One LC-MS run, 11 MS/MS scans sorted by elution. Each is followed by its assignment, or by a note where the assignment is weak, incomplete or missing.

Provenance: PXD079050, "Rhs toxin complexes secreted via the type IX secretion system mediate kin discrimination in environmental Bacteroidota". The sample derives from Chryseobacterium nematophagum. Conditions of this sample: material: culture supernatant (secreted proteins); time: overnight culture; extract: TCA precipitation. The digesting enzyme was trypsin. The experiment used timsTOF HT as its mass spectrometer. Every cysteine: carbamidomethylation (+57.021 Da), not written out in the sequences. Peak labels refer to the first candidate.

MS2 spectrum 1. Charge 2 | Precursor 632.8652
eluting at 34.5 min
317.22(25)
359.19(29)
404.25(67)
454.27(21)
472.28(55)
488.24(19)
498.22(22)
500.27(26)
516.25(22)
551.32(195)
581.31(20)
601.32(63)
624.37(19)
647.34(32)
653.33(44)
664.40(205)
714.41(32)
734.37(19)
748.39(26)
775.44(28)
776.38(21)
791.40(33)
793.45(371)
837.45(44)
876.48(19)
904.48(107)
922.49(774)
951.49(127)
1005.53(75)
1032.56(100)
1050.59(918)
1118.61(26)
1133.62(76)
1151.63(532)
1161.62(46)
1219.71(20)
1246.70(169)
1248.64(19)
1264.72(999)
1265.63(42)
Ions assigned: y3 (317.22), int. TKE (359.19), y4 (404.25), b4-H2O (454.27), b4 (472.28), int. TKEE (488.24), int. KEEI (500.27), y5 (551.32), b5 (601.32), y6 (664.40), b6 (714.41), y7-H2O (775.44), y7 (793.45), y8-H2O (904.48), y8 (922.49), b9 (1005.53), y9 (1050.59), b10 (1118.61), y10-H2O (1133.62), y10 (1151.63), p (1264.72)
First choice: LTKEEIFSGIK 99%

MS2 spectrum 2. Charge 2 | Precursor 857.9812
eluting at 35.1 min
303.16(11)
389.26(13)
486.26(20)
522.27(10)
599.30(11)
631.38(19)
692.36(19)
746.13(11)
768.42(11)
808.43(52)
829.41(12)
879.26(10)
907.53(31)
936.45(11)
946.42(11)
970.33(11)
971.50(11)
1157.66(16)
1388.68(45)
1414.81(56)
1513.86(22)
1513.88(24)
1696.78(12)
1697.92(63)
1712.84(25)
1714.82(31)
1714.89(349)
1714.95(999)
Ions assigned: y4 (389.26), b9++ (486.26), y6 (631.38), b8 (808.43), y8 (907.53), b9 (971.50), y10 (1157.66), y13 (1414.81), y14 (1513.88), p (1714.95)
First choice: NSVVSAHIYLLEGGKK 90%

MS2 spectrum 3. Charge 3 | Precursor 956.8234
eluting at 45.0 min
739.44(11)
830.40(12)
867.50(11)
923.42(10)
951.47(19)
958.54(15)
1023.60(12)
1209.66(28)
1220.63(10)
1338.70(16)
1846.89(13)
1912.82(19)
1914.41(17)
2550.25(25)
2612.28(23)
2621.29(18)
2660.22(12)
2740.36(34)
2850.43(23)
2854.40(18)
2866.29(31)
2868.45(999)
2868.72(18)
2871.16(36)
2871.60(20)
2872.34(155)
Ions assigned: y7 (739.44), b13++ (830.40), y8 (867.50), b15++ (923.42), y10 (1023.60), y12 (1209.66), b10 (1220.63), y13 (1338.70), b22 (2550.25), y23 (2612.28), b23 (2621.29), y24 (2740.36), p (2868.45)
First choice: KKSQVEEYLDFYEGEGVQHIAVATK 90%

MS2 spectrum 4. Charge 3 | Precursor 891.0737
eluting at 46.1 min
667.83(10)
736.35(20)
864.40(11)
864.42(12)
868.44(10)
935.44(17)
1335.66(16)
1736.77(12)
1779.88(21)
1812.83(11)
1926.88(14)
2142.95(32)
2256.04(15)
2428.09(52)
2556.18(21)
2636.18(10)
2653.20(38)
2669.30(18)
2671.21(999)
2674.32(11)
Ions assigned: y12++ (667.83), y6 (736.35), y7 (864.40), y8 (935.44), b16 (1736.77), y16 (1812.83), y17 (1926.88), y19 (2142.95), y20 (2256.04), y22 (2428.09), y23 (2556.18), p (2671.21)
First choice: DKGDLSENAEYDAAKEAQGMLEMR 90%

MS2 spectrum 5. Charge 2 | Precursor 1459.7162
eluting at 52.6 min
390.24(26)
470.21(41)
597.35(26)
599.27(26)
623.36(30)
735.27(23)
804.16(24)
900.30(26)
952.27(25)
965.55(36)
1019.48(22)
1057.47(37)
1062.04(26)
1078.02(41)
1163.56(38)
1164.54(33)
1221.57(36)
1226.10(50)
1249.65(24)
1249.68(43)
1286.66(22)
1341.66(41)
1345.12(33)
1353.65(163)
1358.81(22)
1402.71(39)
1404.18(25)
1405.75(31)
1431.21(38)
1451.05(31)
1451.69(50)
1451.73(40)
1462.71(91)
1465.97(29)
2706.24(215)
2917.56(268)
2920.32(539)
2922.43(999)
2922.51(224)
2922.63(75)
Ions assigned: y3 (470.21), y22-NH3++ (1345.12), y22++ (1353.65), y22 (2706.24)
First choice: IVPAVNQIEFHPGYWQPELTEYCK 60%

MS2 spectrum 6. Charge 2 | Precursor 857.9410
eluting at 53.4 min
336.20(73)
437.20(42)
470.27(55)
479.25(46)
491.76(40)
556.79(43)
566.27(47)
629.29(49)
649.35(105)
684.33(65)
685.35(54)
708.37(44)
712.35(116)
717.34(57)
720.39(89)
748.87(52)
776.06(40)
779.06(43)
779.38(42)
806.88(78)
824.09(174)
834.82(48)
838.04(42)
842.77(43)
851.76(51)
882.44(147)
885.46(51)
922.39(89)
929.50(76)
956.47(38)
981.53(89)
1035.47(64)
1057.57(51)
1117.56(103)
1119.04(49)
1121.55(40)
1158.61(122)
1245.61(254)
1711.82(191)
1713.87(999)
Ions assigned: y9-NH3++ (566.27), y7 (922.39), y8 (1035.47), y10 (1245.61)
First choice: LNIEPLLHFCEMAK 60%
Another precursor seems to contribute: VVHDNFGIVEGLMTTVHATTATQK/3 at m/z 857.11, with y6 (649.35), y7 (720.39), b8 (882.44), y11 (1158.61)

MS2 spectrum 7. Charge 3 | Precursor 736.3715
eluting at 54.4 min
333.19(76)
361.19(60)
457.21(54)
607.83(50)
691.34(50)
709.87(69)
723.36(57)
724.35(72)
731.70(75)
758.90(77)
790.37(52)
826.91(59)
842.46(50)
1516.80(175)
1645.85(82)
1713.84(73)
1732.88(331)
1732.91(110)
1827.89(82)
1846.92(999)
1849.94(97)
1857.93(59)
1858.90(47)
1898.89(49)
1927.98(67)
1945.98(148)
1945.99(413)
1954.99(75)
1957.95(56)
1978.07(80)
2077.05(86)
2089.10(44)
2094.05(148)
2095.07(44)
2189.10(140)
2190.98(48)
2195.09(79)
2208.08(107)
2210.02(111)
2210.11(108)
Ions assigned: a4 (333.19), b4 (361.19), y13++ (758.90), b8 (790.37), y13 (1516.80), y14 (1645.85), y15 (1732.88), y16 (1846.92), y17-H2O (1927.98), y17 (1945.99)
First choice: GGFVNSEVSDHTSILQFLEK 90%

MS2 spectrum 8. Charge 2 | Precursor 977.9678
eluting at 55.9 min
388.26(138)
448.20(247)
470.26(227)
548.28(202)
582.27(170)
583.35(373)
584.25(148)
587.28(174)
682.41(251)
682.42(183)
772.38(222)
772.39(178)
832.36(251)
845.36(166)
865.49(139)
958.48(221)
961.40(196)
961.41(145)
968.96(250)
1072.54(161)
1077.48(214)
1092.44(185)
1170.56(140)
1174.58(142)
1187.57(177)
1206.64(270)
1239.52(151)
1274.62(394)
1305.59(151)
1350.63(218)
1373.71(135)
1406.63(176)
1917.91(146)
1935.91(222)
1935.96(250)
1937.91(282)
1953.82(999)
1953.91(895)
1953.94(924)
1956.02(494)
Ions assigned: b5-H2O (587.28), y6 (772.39), y7 (958.48), p-H2O++ (968.96), y9-NH3 (1170.56), y9 (1187.57), y10 (1350.63)
First choice: LENTFYQTWADYYIK 90%
Another precursor seems to contribute: DLLQLVTTNNVNALENGK/2 at m/z 978.53, with b4 (470.26), b5 (583.35), b6 (682.41), y10 (1072.54), y13 (1373.71)

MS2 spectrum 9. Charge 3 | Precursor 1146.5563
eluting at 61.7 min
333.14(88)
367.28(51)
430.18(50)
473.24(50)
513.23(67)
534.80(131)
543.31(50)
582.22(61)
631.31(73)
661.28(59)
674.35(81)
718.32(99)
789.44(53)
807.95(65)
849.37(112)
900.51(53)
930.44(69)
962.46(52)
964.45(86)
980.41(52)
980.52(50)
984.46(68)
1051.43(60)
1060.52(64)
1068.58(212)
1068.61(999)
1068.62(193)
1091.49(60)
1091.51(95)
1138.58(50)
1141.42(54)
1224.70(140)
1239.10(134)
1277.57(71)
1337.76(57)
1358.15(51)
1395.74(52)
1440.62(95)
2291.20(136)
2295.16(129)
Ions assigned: y11++ (534.80), y7 (674.35), b6 (718.32), b7 (849.37), y9 (900.51), b8 (962.46), y11 (1068.61), b9 (1091.49), y13 (1224.70), b11 (1277.57), y14 (1337.76), b12 (1440.62)
First choice: M(+15.99)IPCSLMLEGEYGQSDICLGVPAIIGANGVEK 75% or MIPCSLM(+15.99)LEGEYGQSDICLGVPAIIGANGVEK 15%

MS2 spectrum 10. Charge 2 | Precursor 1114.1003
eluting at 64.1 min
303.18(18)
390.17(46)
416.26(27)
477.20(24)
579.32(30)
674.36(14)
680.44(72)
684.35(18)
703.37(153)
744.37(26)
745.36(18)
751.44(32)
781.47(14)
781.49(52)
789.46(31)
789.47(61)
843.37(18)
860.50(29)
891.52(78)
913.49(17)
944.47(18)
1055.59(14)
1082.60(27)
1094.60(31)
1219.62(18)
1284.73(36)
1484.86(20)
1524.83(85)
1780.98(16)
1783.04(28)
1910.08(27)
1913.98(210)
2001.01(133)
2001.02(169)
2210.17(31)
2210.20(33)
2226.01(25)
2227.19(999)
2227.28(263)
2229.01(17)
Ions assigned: y3 (303.18), int. PYE (390.17), y4 (416.26), int. SPYE (477.20), y5 (579.32), b6 (703.37), y7 (789.47), y8 (860.50), b8 (913.49), y10 (1094.60), y14 (1524.83), y17 (1913.98), y18 (2001.02), p (2227.19)
First choice: LISPYEPLGYSFAPLYIAGR 99%

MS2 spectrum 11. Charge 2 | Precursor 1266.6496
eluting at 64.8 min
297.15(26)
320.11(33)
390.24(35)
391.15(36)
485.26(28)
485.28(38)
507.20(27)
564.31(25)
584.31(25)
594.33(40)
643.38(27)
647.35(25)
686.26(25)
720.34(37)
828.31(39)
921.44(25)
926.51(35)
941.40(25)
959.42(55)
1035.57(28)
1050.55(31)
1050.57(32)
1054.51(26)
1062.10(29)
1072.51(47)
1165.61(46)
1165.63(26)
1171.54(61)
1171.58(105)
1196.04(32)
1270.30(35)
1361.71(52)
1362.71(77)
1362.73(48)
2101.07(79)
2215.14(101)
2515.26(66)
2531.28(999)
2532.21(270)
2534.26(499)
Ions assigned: y6 (643.38), b10-H2O (941.40), b10 (959.42), y20++ (1050.55), b11-H2O (1054.51), b11 (1072.51), y10 (1165.61), b12 (1171.58), y12 (1361.71), y12 M+1 (1362.71)
First choice: GFDIPDGDAAIVPVMLYDAPLSQK 90%